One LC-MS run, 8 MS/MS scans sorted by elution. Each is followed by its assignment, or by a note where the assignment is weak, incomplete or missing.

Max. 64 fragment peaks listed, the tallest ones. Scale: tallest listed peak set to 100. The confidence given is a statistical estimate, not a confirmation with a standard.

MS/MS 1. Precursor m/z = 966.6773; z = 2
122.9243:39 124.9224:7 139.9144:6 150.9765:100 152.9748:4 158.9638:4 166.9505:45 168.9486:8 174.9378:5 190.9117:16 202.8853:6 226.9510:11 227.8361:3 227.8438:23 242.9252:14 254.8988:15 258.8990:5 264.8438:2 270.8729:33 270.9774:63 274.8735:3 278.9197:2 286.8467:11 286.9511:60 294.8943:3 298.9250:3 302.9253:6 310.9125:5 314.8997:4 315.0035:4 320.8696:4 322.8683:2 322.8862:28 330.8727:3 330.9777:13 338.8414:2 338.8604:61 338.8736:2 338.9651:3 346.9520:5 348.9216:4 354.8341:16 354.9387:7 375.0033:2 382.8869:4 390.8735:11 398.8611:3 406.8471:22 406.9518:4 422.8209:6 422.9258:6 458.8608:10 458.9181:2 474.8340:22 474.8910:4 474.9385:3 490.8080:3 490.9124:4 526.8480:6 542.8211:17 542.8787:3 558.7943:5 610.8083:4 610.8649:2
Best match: unknown

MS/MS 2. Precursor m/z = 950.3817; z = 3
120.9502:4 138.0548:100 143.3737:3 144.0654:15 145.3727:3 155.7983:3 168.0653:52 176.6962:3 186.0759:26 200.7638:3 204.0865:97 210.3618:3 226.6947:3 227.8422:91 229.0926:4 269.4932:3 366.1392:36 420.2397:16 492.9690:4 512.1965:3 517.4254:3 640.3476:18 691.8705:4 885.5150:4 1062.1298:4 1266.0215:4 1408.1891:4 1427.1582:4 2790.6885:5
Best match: no confident match

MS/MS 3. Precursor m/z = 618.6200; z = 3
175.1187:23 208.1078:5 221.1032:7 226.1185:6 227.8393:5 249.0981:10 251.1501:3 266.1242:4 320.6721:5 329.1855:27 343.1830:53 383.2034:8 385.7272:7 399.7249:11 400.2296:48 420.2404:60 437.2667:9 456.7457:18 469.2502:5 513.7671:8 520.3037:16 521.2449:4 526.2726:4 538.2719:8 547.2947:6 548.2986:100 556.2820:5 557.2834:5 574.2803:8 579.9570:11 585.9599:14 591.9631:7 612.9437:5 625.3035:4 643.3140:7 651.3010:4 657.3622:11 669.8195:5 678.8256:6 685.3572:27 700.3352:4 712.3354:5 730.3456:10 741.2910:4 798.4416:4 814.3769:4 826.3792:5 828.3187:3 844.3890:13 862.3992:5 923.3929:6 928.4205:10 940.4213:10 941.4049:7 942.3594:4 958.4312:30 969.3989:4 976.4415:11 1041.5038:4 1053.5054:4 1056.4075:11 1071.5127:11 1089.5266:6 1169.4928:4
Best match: (+304.21)-DQHLNNSSSS(+79.97)PQR
How sure: almost certain
Mods: a TMTpro tag on the N-terminus and phosphorylation on S10; Share of listed intensity explained: 71%; Backbone bonds with an ion: 9 of 12
Peak assignments: 175.12 -> y1, 226.12 -> internal PQ, 251.15 -> internal HL, 266.12 -> internal QH, 343.18 -> b3++, 383.20 -> y3-NH3, 399.72 -> b4++, 400.23 -> y3, 420.24 -> b1, 456.75 -> b5++, 469.25 -> y4-H3PO4, 513.77 -> b6++, 520.30 -> a2, 548.30 -> b2, 556.28 -> y5-H3PO4, 557.28 -> b7++, 585.96 -> p-H3PO4+++, 612.94 -> p-NH3+++, 643.31 -> y6-H3PO4, 657.36 -> a3, 678.83 -> b10-H3PO4++, 685.36 -> b3, 730.35 -> y7-H3PO4, 741.29 -> y6, 798.44 -> b4, 828.32 -> y7, 844.39 -> y8-H3PO4, 942.36 -> y8, 958.43 -> y9-H3PO4, 1056.41 -> y9, 1071.51 -> y10-H3PO4, 1169.49 -> y10

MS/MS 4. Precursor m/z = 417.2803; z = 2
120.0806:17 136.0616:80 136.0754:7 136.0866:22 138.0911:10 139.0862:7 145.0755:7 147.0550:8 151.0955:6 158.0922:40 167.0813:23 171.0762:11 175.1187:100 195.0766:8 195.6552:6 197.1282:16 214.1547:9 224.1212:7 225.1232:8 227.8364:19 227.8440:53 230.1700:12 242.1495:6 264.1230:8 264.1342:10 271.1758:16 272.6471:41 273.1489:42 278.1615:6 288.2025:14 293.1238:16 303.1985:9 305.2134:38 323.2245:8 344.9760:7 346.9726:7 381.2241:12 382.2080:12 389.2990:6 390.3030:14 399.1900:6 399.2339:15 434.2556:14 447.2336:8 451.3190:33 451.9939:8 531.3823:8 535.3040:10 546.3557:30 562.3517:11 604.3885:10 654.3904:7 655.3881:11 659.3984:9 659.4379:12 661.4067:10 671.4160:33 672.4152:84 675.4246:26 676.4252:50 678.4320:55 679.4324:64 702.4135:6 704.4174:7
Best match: none found

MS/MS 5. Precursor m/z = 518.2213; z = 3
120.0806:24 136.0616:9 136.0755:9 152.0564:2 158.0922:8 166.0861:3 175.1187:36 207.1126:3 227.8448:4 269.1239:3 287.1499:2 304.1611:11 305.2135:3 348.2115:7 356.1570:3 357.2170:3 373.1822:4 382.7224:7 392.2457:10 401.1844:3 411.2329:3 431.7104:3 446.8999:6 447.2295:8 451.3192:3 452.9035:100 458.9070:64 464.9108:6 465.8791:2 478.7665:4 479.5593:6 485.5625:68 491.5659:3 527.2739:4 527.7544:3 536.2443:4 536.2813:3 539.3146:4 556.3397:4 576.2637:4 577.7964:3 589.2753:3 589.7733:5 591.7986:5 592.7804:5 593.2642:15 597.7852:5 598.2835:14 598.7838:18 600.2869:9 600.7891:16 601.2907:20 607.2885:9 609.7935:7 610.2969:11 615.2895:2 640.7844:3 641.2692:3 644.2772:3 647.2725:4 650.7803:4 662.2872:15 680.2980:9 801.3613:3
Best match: (+304.21)-SFRS(+79.97)GYS(+79.97)ER
How sure: highly likely
Mods: a TMTpro tag on the N-terminus, phosphorylation on S4 and phosphorylation on S7; Share of listed intensity explained: 34%; Backbone bonds with an ion: 6 of 8
Peak assignments: 120.08 -> imm F, 136.08 -> imm Y, 158.09 -> y1-NH3, 175.12 -> y1, 304.16 -> y2, 305.21 -> whole tag, 348.21 -> b3++, 373.18 -> y3-H3PO4, 382.72 -> b4-H3PO4++, 392.25 -> b1, 411.23 -> b5-H3PO4++, 431.71 -> b4++, 485.56 -> p-H3PO4+++, 536.24 -> y4-H3PO4, 539.31 -> b2, 576.26 -> b7-H3PO4++, 593.26 -> y5-H3PO4, 640.78 -> b8-H3PO4++

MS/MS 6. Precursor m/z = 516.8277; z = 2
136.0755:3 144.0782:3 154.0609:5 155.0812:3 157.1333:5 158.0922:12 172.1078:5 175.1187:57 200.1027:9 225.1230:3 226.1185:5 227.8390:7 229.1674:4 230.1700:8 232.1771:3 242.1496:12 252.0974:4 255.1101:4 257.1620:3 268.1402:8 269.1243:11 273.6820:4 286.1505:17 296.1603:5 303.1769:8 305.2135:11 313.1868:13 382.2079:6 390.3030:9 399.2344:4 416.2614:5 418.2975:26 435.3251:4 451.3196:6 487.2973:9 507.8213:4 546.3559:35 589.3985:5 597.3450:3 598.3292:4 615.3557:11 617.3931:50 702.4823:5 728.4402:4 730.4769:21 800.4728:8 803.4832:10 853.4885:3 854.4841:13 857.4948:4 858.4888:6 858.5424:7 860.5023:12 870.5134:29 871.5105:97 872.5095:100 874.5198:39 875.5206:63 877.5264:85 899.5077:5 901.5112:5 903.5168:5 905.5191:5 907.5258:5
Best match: unknown

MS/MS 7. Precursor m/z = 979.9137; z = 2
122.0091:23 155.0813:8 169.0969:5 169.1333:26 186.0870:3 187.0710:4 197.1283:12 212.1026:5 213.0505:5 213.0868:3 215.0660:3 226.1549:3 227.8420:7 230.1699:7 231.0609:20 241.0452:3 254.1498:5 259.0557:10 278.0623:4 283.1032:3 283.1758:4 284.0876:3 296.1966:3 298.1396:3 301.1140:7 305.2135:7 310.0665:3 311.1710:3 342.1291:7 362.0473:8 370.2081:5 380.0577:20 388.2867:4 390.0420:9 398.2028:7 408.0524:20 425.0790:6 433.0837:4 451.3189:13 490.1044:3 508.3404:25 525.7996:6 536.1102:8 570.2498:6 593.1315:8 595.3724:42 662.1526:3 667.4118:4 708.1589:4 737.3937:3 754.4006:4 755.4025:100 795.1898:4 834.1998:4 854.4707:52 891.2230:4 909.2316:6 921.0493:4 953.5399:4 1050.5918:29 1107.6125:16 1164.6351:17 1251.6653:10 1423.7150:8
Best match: not identified

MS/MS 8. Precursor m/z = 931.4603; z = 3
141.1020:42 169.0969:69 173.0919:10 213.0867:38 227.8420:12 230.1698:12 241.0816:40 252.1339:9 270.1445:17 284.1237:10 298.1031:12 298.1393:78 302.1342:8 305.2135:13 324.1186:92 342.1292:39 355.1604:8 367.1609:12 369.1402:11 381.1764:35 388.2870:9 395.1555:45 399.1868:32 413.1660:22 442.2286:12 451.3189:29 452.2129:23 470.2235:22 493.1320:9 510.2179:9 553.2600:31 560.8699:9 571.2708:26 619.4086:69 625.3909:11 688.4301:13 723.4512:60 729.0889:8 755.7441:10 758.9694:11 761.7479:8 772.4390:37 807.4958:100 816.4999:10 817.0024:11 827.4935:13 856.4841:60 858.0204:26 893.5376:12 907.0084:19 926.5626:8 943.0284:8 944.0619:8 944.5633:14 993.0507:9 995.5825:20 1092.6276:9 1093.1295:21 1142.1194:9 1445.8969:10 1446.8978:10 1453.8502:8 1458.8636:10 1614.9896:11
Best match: (+42.01)-S(+79.97)ETAPAETATPAPVEK(+304.21)S(+79.97)PAK(+304.21)
How sure: more likely than not
Competing matches: (+42.01)-SET(+79.97)APAETATPAPVEK(+304.21)S(+79.97)PAK(+304.21) (less likely)
Localization is not certain.
Peak assignments for the first candidate: 141.10 -> internal AP-CO, 169.10 -> internal AP, 173.09 -> internal TA, 241.08 -> b2-H3PO4, 252.13 -> internal TAP-H2O, 270.14 -> internal TAP, 284.12 -> internal ETA-H2O, 298.14 -> internal PAE, 302.13 -> internal ETA, 305.21 -> whole tag, 342.13 -> b3-H3PO4, 399.19 -> internal ETAP, 413.17 -> b4-H3PO4, 451.32 -> y1, 470.22 -> internal PAETA, 493.13 -> b4-H2O, 510.22 -> b5-H3PO4, 560.87 -> y5-H3PO4++, 571.27 -> internal PAETAT, 619.41 -> y3, 625.39 -> y6-H3PO4++, 688.43 -> y4-H3PO4, 723.45 -> y8-H3PO4++, 758.97 -> y9-H3PO4++, 772.44 -> y8++, 807.50 -> y10-H3PO4++, 856.48 -> y10++, 858.02 -> y11-H3PO4++, 893.54 -> y12-H3PO4++, 907.01 -> y11++, 926.56 -> internal PAPVEK(+304.21), 944.06 -> y13-H3PO4++, 944.56 -> y13-H3PO4++ M+1, 993.05 -> y13++, 1092.63 -> y16-H3PO4++, 1093.13 -> y16-H3PO4++ M+1, 1445.90 -> y8-H3PO4, 1446.90 -> y8-H3PO4 M+1

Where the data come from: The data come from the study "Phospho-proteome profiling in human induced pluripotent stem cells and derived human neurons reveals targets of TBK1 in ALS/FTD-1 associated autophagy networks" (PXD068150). Source organism: Homo sapiens. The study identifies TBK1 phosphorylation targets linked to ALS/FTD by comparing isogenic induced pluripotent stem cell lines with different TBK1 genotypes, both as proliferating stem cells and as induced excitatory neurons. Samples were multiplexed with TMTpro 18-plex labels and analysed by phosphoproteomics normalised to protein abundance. Conditions of this sample: method: TMTpro 18-plex, Orbitrap HCD MS2. The protease used was trypsin. The method of fragmentation was HCD.